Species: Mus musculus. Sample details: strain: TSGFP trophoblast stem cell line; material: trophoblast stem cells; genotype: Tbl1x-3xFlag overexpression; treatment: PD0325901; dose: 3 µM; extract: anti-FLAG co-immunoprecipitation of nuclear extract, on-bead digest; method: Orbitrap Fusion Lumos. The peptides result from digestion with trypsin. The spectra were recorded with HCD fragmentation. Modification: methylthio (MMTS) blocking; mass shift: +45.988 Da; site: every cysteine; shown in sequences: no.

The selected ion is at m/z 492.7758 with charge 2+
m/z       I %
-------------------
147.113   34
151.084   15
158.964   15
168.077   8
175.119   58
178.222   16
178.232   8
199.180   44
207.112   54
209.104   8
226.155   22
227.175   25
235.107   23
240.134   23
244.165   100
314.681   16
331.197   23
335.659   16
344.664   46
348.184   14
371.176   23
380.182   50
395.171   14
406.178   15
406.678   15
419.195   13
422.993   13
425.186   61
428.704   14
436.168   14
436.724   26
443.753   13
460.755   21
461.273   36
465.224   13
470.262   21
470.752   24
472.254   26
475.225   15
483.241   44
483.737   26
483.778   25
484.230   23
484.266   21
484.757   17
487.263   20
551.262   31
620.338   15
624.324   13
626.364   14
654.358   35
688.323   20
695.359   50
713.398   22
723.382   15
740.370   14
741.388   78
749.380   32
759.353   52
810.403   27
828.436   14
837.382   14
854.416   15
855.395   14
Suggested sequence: RPTEAVSPK
Confidence: 0.95
Mods: none
Elemental formula: C42H73N13O14
Calculated monoisotopic mass: 983.5400 Da
Precursor mass error: -3.0 ppm
Bonds covered: 3 of 8
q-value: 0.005
From protein: Serine and arginine-rich splicing factor 11 (Srsf11, E9Q6E5)
Measured neutral mass: 983.537 Da
Residues the ladder does not order: R1-V6
Peaks accounted for: y1 147.113, y2 244.165, y3 331.197, b6 654.358, b7 741.388, y2-H2O 226.155, b7-H2O 723.382, a6 626.364, a7 713.398, precursor-NH3(2+) 484.266